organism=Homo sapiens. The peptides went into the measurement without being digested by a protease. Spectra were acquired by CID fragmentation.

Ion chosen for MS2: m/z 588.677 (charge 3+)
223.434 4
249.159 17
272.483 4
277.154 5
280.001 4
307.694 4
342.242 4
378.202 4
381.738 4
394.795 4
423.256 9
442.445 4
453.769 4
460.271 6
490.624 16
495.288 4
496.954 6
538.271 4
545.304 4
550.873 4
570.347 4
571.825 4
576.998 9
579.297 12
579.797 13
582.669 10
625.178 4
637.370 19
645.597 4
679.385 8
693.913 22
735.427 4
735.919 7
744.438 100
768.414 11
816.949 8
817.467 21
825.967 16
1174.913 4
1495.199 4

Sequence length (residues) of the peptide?
Its length is 15 residues.

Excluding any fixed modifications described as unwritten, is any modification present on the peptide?
The answer is no.

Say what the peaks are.
249.159: a2, 277.154: b2, 378.202: b3, 423.256: y7^2+, 460.271: y4, 582.669: prec-H2O^3+, 637.370: y11^2+, 679.385: b12-H2O^2+, 693.913: y12^2+, 735.427: y13-H2O^2+, 735.919: y13-NH3^2+, 744.438: y13^2+, 825.967: y14^2+

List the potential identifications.
LYTLVITDKEKAEKL
ID confidence: 0.99
Other contenders: n/a

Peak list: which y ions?
y4, y7, y11, y12, y13 and y14.

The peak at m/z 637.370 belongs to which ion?
The annotation at m/z 637.370 is y11^2+, which stands for the last 11 residues (VITDKEKAEKL), charge 2+.

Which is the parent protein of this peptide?
Large ribosomal subunit protein eL38 (RPL38, P63173), residues 42 to 56.